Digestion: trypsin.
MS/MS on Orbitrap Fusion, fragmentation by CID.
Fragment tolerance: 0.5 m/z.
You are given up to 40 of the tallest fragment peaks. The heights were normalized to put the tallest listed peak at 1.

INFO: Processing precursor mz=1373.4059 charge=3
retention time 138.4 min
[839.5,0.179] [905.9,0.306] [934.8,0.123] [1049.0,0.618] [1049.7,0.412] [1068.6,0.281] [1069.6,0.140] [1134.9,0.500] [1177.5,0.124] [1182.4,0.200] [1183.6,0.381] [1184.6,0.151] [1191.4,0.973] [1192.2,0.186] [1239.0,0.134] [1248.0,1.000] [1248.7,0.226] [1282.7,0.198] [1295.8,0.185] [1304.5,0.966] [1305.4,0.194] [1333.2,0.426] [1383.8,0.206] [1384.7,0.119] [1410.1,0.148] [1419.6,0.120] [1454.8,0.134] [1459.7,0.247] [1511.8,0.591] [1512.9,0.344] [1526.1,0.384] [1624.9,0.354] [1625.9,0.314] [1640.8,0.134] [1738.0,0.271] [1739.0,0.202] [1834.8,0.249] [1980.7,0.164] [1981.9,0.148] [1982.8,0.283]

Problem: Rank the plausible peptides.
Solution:
- (tmtpro)-LTPK(tmtpro)PETSFEENDGNIILGATVDTQLC(cam)DK(tmtpro), probability 0.99

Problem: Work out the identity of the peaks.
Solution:
1248.0 → b17²⁺
1191.4 → b16²⁺
1304.5 → b18²⁺
1511.8 → y11
1134.9 → b15²⁺
1333.2 → b19²⁺
1526.1 → b23²⁺
1183.6 → y7
1624.9 → y12
1512.9 → y11 iso1
1625.9 → y12 iso1
1068.6 → y6
1738.0 → y13
1834.8 → b28²⁺
1383.8 → y9
1282.7 → y8
839.5 → y4
1184.6 → y7 iso1
1410.1 → b21-H2O²⁺
1069.6 → y6 iso1
1640.8 → b25²⁺
1239.0 → b17-H2O²⁺
1454.8 → y10
934.8 → b11²⁺
1384.7 → y9 iso1

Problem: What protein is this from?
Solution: Liprin-beta-1 (PPFIBP1, Q86W92), residues 427 to 455.

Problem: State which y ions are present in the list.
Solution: y4, y6, y7, y8, y9, y10, y11, y12 and y13.

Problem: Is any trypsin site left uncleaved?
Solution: No site was missed.

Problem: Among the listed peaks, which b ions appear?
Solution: b11, b15, b16, b17, b18, b19, b23, b25 and b28.